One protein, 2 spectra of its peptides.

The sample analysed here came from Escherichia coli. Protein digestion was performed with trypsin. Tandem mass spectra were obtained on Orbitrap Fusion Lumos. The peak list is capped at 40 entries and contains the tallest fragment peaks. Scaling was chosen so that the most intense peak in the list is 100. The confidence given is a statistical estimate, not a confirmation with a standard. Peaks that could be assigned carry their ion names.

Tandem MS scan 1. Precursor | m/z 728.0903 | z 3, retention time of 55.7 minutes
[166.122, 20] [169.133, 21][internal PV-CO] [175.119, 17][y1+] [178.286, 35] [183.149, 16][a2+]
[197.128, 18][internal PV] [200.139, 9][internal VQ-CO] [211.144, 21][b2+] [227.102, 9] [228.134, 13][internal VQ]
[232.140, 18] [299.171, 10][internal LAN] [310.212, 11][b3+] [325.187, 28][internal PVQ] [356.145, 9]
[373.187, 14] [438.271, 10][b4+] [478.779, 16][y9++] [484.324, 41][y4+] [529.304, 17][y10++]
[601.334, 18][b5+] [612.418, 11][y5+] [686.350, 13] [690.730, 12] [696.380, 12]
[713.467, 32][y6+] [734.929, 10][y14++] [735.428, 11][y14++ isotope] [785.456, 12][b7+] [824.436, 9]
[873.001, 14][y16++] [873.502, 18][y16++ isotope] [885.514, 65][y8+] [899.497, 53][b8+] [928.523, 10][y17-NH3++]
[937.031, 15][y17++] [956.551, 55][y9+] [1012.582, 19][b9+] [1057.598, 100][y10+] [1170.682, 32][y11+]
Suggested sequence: IPVQYLANLLTAGDTKPVLR (secure, 99%)

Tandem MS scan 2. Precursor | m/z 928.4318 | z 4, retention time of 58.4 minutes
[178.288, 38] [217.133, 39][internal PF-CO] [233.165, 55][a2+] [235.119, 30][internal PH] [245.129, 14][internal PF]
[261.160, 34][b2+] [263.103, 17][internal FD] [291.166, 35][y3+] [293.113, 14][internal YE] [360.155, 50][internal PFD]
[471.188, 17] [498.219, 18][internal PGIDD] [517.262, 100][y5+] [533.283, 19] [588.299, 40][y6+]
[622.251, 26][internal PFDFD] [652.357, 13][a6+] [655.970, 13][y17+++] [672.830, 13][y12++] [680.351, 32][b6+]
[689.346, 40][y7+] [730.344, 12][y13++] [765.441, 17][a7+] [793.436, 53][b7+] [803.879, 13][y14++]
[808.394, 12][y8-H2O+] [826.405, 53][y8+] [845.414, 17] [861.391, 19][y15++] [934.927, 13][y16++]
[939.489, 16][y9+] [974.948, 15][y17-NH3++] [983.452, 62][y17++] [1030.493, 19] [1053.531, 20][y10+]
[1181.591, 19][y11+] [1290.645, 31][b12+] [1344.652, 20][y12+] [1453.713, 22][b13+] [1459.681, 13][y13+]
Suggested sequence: IFANPHLPGIDDYYEPFDFDYQNLHTAPEGSK (secure, 99%)

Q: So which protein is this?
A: Respiratory nitrate reductase 1 beta chain (narH, P11349).

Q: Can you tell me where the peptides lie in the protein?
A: IFANPHLPGIDDYYEPFDFDYQNLHTAPEGSK (88-119), IPVQYLANLLTAGDTKPVLR (385-404).

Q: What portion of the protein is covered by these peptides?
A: 52 out of 512 residues (10%).